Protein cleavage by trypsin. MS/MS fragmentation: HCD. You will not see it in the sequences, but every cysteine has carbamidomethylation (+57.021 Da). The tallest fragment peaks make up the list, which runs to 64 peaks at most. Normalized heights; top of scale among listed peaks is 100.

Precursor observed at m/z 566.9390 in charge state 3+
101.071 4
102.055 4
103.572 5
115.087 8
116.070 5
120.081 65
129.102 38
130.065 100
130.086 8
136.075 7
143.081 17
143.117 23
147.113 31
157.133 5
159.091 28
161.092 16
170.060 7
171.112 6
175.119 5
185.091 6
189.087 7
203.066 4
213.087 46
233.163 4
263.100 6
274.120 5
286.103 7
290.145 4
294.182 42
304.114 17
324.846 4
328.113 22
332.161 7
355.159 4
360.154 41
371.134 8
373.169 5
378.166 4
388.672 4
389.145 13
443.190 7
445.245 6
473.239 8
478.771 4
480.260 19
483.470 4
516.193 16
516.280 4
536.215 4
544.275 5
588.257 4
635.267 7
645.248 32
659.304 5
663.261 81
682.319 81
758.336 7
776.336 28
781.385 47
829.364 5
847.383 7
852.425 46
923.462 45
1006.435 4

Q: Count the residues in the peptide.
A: It contains 15 residues.

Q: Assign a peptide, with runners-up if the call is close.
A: TSDPDFLAAVDSWFK
Chance of being right: 0.99

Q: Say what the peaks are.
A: y1 at 147.113; y2 at 294.182; y3 at 480.260; y5 at 682.319; y6 at 781.385; y7 at 852.425; y8 at 923.462; b2 at 189.087; b3 at 304.114; b5 at 516.193; b6 at 663.261; b8 at 847.383; y1-H2O at 129.102; y1-NH3 at 130.086; b3-H2O at 286.103; b6-H2O at 645.248; b7-H2O at 758.336; b8-H2O at 829.364; a2 at 161.092; a6 at 635.267; internal-AA-CO at 115.087; internal-AA at 143.081; internal-AV-CO at 143.117; internal-AV at 171.112; internal-DP-CO at 185.091; internal-SD at 203.066; internal-DP at 213.087; internal-DF at 263.100; internal-SW at 274.120; internal-DPD at 328.113; internal-PDF at 360.154; internal-DSW-H2O at 371.134; internal-AVDS at 373.169; internal-DSW at 389.145; internal-PDFL at 473.239; internal-DSWF at 536.215; internal-PDFLA at 544.275; imm. F at 120.081; imm. W at 159.091

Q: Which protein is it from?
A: Beta-galactosidase-1-like protein (GLB1L, Q6UWU2), residues 147 to 161.

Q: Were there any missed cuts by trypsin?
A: There are none.

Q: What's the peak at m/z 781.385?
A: The peak at m/z 781.385 belongs to y6, i.e. the last 6 residues (VDSWFK), charge 1+.